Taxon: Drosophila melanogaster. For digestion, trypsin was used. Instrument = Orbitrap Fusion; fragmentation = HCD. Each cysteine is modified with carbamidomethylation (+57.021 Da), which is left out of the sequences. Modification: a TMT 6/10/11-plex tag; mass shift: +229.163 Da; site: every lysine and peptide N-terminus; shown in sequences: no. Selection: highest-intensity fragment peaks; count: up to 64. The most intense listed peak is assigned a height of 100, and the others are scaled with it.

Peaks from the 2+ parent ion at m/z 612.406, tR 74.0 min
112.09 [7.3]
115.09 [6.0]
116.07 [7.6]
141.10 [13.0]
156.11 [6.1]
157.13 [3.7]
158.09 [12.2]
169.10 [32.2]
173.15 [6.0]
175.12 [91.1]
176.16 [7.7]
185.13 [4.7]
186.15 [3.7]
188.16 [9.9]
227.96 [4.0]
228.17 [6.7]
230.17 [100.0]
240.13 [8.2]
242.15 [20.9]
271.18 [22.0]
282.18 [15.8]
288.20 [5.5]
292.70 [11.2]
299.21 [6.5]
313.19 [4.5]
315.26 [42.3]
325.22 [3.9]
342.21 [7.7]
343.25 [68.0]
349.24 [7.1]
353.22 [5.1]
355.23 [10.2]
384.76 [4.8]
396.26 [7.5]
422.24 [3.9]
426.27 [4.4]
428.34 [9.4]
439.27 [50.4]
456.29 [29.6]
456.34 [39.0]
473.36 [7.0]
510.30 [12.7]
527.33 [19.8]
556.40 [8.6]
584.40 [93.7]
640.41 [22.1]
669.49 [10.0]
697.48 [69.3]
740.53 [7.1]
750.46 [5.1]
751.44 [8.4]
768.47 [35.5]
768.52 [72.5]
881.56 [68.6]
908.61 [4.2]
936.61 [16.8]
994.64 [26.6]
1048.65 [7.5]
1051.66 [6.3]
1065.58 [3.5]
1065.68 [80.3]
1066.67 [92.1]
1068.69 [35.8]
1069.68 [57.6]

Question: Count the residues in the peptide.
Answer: The peptide is 9 residues long.

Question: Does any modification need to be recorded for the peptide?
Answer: No modification to report.

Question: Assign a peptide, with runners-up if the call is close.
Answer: LIQLAPALR
Confidence: 99%

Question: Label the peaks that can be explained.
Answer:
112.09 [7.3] [Imm-R-NH3]
115.09 [6.0] [unassigned]
116.07 [7.6] [unassigned]
141.10 [13.0] [int. AP-CO]
156.11 [6.1] [unassigned]
157.13 [3.7] [int. LA-CO]
158.09 [12.2] [y1-NH3]
169.10 [32.2] [int. AP]
173.15 [6.0] [unassigned]
175.12 [91.1] [y1]
176.16 [7.7] [unassigned]
185.13 [4.7] [int. LA]
186.15 [3.7] [unassigned]
188.16 [9.9] [unassigned]
227.96 [4.0] [unassigned]
228.17 [6.7] [unassigned]
230.17 [100.0] [cleaved tag]
240.13 [8.2] [int. APA]
242.15 [20.9] [int. IQ]
271.18 [22.0] [y2-NH3]
282.18 [15.8] [int. LAP]
288.20 [5.5] [y2]
292.70 [11.2] [unassigned]
299.21 [6.5] [unassigned]
313.19 [4.5] [int. QLA]
315.26 [42.3] [a1]
325.22 [3.9] [unassigned]
342.21 [7.7] [y3-NH3]
343.25 [68.0] [b1]
349.24 [7.1] [unassigned]
353.22 [5.1] [int. LAPA]
355.23 [10.2] [int. IQL]
384.76 [4.8] [unassigned]
396.26 [7.5] [unassigned]
422.24 [3.9] [unassigned]
426.27 [4.4] [int. IQLA]
428.34 [9.4] [a2]
439.27 [50.4] [y4-NH3]
456.29 [29.6] [y4]
456.34 [39.0] [b2]
473.36 [7.0] [unassigned]
510.30 [12.7] [y5-NH3]
527.33 [19.8] [y5]
556.40 [8.6] [a3]
584.40 [93.7] [b3]
640.41 [22.1] [y6]
669.49 [10.0] [a4]
697.48 [69.3] [b4]
740.53 [7.1] [a5]
750.46 [5.1] [unassigned]
751.44 [8.4] [y7-NH3]
768.47 [35.5] [y7]
768.52 [72.5] [b5]
881.56 [68.6] [y8]
908.61 [4.2] [a7]
936.61 [16.8] [b7]
994.64 [26.6] [unassigned]
1048.65 [7.5] [unassigned]
1051.66 [6.3] [unassigned]
1065.58 [3.5] [unassigned]
1065.68 [80.3] [unassigned]
1066.67 [92.1] [unassigned]
1068.69 [35.8] [unassigned]
1069.68 [57.6] [unassigned]

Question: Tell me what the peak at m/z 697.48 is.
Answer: The identity of the m/z 697.48 peak is b4: the first 4 residues (LIQL), charge 1+.

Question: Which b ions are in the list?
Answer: b1, b2, b3, b4, b5 and b7.